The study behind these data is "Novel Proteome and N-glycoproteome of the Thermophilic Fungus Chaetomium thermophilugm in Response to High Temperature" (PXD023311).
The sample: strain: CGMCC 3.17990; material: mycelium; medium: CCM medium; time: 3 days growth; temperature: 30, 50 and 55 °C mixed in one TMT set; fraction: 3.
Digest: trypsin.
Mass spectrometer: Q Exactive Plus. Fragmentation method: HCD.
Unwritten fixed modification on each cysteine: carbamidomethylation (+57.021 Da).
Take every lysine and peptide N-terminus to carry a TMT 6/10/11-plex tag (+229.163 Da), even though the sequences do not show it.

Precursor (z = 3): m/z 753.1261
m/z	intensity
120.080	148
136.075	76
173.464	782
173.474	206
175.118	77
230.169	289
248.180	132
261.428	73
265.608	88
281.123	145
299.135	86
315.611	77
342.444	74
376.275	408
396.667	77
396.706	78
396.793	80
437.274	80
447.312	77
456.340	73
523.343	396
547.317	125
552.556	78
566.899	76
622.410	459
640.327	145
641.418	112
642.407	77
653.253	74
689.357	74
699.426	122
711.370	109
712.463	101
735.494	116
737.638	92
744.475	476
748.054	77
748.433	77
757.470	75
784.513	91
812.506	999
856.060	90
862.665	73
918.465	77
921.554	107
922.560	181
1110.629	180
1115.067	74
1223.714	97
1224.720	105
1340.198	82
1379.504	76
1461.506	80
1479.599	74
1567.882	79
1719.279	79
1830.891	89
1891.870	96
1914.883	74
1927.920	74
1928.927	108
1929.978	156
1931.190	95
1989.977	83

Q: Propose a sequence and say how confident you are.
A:
  LLAN(deam)GLPGSGLLDAIVFK	probable, 95%

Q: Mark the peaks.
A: imm(F) at 120.080, whole tag at 230.169, internal PGSG at 299.135, y1 at 376.275, b2 at 456.340, y2 at 523.343, y3 at 622.410, b4 at 642.407, b5 at 699.426, y4 at 735.494, a6 at 784.513, b6 at 812.506, y6 at 921.554, b10 at 1110.629, b11 at 1223.714, b11 isotope at 1224.720

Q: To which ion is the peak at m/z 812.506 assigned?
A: The peak at m/z 812.506 is b6: the first 6 residues (LLANGL), charge 1+.

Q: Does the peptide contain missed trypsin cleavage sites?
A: It has none.